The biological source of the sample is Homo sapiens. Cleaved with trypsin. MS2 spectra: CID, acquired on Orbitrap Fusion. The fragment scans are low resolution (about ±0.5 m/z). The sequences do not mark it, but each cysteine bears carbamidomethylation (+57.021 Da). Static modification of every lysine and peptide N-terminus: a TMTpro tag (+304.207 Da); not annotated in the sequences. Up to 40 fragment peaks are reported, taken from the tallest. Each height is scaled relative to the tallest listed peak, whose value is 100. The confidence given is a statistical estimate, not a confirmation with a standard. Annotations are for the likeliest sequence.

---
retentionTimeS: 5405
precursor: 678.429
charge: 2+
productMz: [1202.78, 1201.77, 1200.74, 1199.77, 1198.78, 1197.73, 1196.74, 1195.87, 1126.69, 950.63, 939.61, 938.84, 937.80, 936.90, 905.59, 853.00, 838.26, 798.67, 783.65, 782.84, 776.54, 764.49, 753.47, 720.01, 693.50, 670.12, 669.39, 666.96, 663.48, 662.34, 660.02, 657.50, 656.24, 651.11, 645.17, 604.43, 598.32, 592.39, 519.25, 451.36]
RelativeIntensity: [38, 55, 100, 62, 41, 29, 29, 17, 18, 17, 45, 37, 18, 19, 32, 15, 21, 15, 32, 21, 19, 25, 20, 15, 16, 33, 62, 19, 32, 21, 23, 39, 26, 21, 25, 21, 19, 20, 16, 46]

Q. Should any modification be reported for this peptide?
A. No, there is none to report.

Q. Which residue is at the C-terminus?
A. It is lysine (K).

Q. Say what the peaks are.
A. 451.36 [y(1) +K], 693.50 [y(3) +LE], 764.49 [y(4) +A], 950.63 [y(6) +SV], 592.39 [b(3) +TSV], 663.48 [b(4) +A], 776.54 [b(5) +L], 905.59 [b(6) +E], 669.39 [p-H2O^2]

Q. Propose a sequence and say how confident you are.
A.
- TSVALEK | 95%

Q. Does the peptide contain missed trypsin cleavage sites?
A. Zero missed sites.

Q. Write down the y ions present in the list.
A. y1, y3, y4 and y6.

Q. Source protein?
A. Pre-mRNA-splicing factor CWC25 homolog (CWC25, Q9NXE8), residues 414 to 420; number of other genes with the same peptide: 1.

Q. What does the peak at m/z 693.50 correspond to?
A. The annotation at m/z 693.50 is y(3), which stands for the last 3 residues (LEK), charge 1+.